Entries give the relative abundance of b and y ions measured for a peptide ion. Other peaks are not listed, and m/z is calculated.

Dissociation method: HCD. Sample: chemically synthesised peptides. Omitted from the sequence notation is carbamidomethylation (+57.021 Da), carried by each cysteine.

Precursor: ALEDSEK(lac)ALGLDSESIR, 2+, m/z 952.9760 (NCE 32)
876.442: 100 <y8>; 1060.563: 46 <y10>; 989.526: 43 <y9>; 591.310: 34 <y5>; 185.128: 31 <b2>
175.119: 30 <y1>; 1260.679: 28 <y11>; 706.337: 25 <y6>; 916.426: 16 <b8>; 819.421: 11 <y7>
375.235: 10 <y3>; 1591.781: 8 <y14>; 1389.722: 7 <y12>; 516.230: 5 <b5>; 1476.754: 5 <y13>
288.203: 5 <y2>; 314.171: 4 <b3>; 1029.510: 4 <b9>; 504.278: 4 <y4>; 645.273: 3 <b6>
429.198: 3 <b4>; 796.394: 3 <y14^2>; 845.389: 3 <b7>; 630.843: 2 <y11^2>; 515.259: 2 <b9^2>
495.267: 2 <y9^2>; 1199.615: 1 <b11>; 1720.824: 1 <y15>

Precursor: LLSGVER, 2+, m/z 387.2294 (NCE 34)
547.283: 100 <y5>; 660.367: 65 <y6>; 175.119: 33 <y1>; 227.175: 5 <b2>; 403.230: 3 <y3>
460.251: 1 <y4>; 304.162: 1 <y2>; 330.687: 1 <y6^2>

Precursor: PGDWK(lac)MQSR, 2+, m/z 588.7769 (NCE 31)
175.119: 100 <y1>; 1079.494: 88 <y8>; 270.108: 66 <b3>; 521.250: 61 <y4>; 721.366: 59 <y5>
907.445: 58 <y6>; 155.081: 47 <b2>; 1022.472: 31 <y7>; 262.151: 30 <y2>; 390.210: 24 <y3>
454.226: 14 <y6^2>; 656.304: 13 <b5>; 456.188: 10 <b4>; 787.344: 5 <b6>; 1002.435: 3 <b8>
915.403: 2 <b7>; 511.740: 1 <y7^2>; 458.205: 1 <b7^2>; 261.129: 1 <y4^2>

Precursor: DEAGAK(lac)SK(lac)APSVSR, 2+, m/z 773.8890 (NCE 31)
545.304: 100 <y5>; 903.489: 99 <y8>; 616.336: 78 <y11^2>; 616.341: 78 <y6>; 1103.605: 43 <y9>
245.077: 42 <b2>; 175.119: 37 <y1>; 816.457: 26 <y7>; 262.151: 25 <y2>; 373.135: 23 <b4>
1174.643: 16 <y10>; 444.173: 16 <b5>; 316.114: 15 <b3>; 1231.664: 15 <y11>; 644.289: 11 <b6>
361.219: 8 <y3>; 1302.701: 8 <y12>; 552.306: 7 <y9^2>; 1002.474: 4 <b9>; 651.854: 4 <y12^2>
408.732: 3 <y7^2>; 931.437: 1 <b8>

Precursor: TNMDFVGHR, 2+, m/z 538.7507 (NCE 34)
175.119: 100 <y1>; 861.404: 88 <y7>; 730.363: 86 <y6>; 216.098: 85 <b2>; 615.336: 83 <y5>
369.199: 59 <y3>; 468.268: 42 <y4>; 312.178: 10 <y2>

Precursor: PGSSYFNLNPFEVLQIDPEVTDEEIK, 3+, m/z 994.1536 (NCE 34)
1059.520: 100 <y9>; 980.447: 75 <b9>; 1174.547: 35 <y10>; 866.404: 32 <b8>; 734.357: 29 <y6>
1353.611: 25 <b12>; 1287.631: 23 <y11>; 753.320: 22 <b7>; 518.282: 21 <y4>; 833.425: 20 <y7>
639.277: 19 <b6>; 962.468: 14 <y8>; 492.209: 13 <b5>; 260.197: 13 <y2>; 147.113: 12 <y1>
633.309: 11 <y5>; 1452.679: 11 <b13>; 530.264: 7 <y9^2>; 155.081: 7 <b2>; 242.114: 7 <b3>
1224.568: 5 <b11>; 1415.690: 5 <y12>; 389.239: 4 <y3>; 1528.774: 4 <y13>; 329.146: 4 <b4>
1565.763: 2 <b14>; 1077.500: 2 <b10>

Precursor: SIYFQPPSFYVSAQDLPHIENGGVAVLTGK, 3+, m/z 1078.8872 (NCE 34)
364.187: 100 <b3>; 201.123: 67 <b2>; 1298.674: 58 <y25^2>; 1391.764: 57 <y14>; 418.266: 41 <y4>
305.182: 38 <y3>; 1044.568: 33 <y11>; 1517.769: 24 <y28^2>; 588.372: 21 <y6>; 696.386: 18 <y14^2>
517.334: 18 <y5>; 1157.652: 17 <y12>; 511.255: 17 <b4>; 204.134: 17 <y2>; 1250.148: 14 <y24^2>
1504.848: 13 <y15>; 801.483: 12 <y9>; 147.113: 12 <y1>; 915.526: 12 <y10>; 1294.711: 11 <y13>
1906.003: 10 <y19>; 953.505: 10 <y19^2>; 639.314: 8 <b5>; 1003.039: 7 <y20^2>; 1084.571: 6 <y21^2>
1619.875: 6 <y16>; 1158.105: 5 <y22^2>; 1201.621: 5 <y23^2>; 1747.934: 5 <y17>; 647.859: 5 <y13^2>
687.440: 4 <y7>; 752.928: 4 <y15^2>; 1818.971: 3 <y18>; 744.461: 2 <y8>; 1160.568: 2 <b20^2>
1096.047: 2 <b19^2>; 1067.520: 2 <b9>